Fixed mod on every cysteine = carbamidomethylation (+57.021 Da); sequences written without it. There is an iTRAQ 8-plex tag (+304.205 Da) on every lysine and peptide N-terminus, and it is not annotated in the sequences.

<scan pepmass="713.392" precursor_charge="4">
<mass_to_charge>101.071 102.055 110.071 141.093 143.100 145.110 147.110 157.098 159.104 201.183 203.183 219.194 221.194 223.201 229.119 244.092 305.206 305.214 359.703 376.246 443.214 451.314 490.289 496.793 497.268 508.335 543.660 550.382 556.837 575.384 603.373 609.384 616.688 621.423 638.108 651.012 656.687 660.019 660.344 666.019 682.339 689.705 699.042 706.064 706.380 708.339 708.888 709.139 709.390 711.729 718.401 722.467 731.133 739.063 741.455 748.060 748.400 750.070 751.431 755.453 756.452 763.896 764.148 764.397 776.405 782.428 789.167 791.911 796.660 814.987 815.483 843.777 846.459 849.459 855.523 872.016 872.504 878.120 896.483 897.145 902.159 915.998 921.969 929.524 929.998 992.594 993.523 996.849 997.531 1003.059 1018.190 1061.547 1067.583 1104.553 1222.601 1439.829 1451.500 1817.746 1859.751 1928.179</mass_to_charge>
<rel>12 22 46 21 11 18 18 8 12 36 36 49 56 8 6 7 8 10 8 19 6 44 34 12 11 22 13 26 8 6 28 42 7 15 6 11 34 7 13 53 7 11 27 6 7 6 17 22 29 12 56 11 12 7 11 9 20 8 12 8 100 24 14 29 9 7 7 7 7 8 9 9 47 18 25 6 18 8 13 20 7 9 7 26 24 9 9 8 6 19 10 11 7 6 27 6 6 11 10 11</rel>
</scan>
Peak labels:
y(1)	451.314
y(2)	508.335
y(3)	609.384
y(4)	756.452
y(5)	855.523
y(6)	992.594
y(6)++	496.793
y(8)++	741.455
y(9)++	814.987
y(9)+++	543.660
y(10)++	872.504
y(11)++	929.524
y(12)++	1003.059
y(13)+++	711.729
y(14)+++	750.070
b(1)	376.246
b(2)	490.289
b(3)	603.373
b(4)	718.401
b(5)	846.459
b(6)	993.523
b(8)	1222.601
b(11)++	929.998
b(12)+++	666.019
b(13)+++	699.042
b(14)+++	748.060
a(3)	575.384
precursor-H2O++++	708.888
precursor-NH3++++	709.139
internal-LD	229.119
internal-DQ	244.092
immonium Q	101.071
immonium H	110.071
tag ion	305.214
precursor-NH3++++ isotope	709.390
b(14)+++ isotope	748.400
y(9)++ isotope	815.483
Proposed peptide: ANLDQFNDFGKHVFTGK
Confidence in the match: confident
Lower-ranked matches: -
Modifications: only the fixed ones
Theoretical neutral mass: 2849.5592 Da
Bond coverage: 15 of 16
Measured neutral mass: 2849.539 Da

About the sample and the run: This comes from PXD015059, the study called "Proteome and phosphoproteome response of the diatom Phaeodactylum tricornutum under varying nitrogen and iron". organism=Phaeodactylum tricornutum. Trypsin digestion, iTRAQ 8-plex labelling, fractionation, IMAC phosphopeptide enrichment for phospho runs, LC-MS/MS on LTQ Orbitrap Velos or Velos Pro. The sample: material: cells; fraction: fraction 1. Acquisition was done on LTQ Orbitrap Velos.